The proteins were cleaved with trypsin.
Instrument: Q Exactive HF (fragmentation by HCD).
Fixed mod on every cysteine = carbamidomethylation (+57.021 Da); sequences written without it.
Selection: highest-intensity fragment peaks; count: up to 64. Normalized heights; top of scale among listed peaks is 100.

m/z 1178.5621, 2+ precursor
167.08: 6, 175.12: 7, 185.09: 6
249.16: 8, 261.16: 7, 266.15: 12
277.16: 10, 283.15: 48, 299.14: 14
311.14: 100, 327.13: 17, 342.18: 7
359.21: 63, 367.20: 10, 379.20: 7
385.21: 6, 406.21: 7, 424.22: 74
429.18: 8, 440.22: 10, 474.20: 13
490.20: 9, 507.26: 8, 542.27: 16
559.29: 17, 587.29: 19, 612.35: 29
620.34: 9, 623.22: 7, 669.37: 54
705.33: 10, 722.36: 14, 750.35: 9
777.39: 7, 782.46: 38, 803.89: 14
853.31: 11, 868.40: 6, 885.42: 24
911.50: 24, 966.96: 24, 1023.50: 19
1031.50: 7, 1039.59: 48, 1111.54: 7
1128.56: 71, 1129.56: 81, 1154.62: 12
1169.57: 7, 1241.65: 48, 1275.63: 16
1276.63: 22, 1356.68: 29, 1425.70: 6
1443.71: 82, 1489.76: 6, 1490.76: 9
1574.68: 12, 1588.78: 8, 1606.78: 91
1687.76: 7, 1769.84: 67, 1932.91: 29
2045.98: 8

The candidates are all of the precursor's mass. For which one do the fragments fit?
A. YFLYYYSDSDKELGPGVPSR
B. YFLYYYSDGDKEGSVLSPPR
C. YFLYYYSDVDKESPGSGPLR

Best fit: A
Matching b and y ions: 26 for A, 17 for B and 17 for C.

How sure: 0.99
Labelled peaks: b2 (311.14), y15 (1606.78), y14 (1443.71), b3 (424.22), y16 (1769.84), y3 (359.21), y7 (669.37), a2 (283.15), y10 (1039.59), y12 (1241.65), y8 (782.46), y6 (612.35), y17 (1932.91), y13 (1356.68), y17++ (966.96), y16++ (885.42), y9 (911.50), b4 (587.29), y18++ (1023.50), a4 (559.29), YY internal (327.13), y14++ (722.36), YY-CO internal (299.14), y15++ (803.89), y11 (1154.62), b12 (1574.68), LY internal (277.16), LYY internal (440.22), YYY internal (490.20), b5 (750.35), y15-H2O (1588.78), y18 (2045.98), LY-CO internal (249.16), y3-NH3 (342.18), b13 (1687.76), FL internal (261.16), b3-H2O (406.21), precursor-H2O++ (1169.57), y1 (175.12), PS-H2O internal (167.08), PS internal (185.09), y14-H2O (1425.70)